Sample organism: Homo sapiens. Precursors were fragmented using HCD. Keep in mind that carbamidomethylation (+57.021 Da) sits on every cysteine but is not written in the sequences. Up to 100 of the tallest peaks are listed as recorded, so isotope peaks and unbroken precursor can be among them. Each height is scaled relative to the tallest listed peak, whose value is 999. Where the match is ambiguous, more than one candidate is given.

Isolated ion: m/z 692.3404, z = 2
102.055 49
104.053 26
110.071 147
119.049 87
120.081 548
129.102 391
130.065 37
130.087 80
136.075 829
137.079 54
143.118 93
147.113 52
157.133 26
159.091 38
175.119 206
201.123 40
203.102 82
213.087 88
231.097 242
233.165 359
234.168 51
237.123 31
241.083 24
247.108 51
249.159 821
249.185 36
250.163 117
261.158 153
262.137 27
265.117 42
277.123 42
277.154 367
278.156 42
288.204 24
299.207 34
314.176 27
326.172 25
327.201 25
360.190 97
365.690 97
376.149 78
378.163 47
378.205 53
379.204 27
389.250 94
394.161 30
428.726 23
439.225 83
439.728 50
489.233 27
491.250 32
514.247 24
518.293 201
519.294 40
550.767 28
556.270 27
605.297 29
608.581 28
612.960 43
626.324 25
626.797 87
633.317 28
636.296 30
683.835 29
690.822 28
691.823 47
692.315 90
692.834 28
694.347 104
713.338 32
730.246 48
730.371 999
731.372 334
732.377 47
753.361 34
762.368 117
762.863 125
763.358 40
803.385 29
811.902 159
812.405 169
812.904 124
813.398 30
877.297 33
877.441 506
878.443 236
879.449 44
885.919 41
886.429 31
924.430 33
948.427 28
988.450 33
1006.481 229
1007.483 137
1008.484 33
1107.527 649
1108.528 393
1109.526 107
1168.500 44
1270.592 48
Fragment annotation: immonium E (102.06), immonium F (120.08), immonium Y (136.08), immonium Y M+1 (137.08), y1 (175.12), int. TE-CO (203.10), int. PD (213.09), int. TE (231.10), int. YT-CO (237.12), int. YT-H2O (247.11), a2 (249.16), a2 M+1 (250.16), int. YT (265.12), b2 (277.15), b2 M+1 (278.16), y2 (288.20), b3-H2O (360.19), y6 2+ (365.69), int. YTE-H2O (376.15), int. TEF (378.16), b3 (378.21), b3 M+1 (379.20), y3 (389.25), int. YTE (394.16), y7 2+ (439.23), y7 2+ M+1 (439.73), b4-H2O (489.23), y4 (518.29), y4 M+1 (519.29), y10-H2O 2+ (626.80), y5 (633.32), b5-H2O (636.30), p-NH3 2+ (683.84), y6 (730.37), y6 M+1 (731.37), y6 M+2 (732.38), y7 (877.44), y7 M+1 (878.44), y7 M+2 (879.45), y8 (1006.48), y8 M+1 (1007.48), y8 M+2 (1008.48), y9 (1107.53), y9 M+1 (1108.53), y9 M+2 (1109.53), y10 (1270.59)
Hits:
* IYTEFPDETLR - 99%
PTMs: none
Calculated monoisotopic mass: 1382.6718 Da
Mass error: -4.0 ppm
Matched intensity: 71%
Cleavages seen: 10 of 10
Protein match: Integrator complex subunit 3 (INTS3, Q68E01)
Location: 746-756
Taxon: Homo sapiens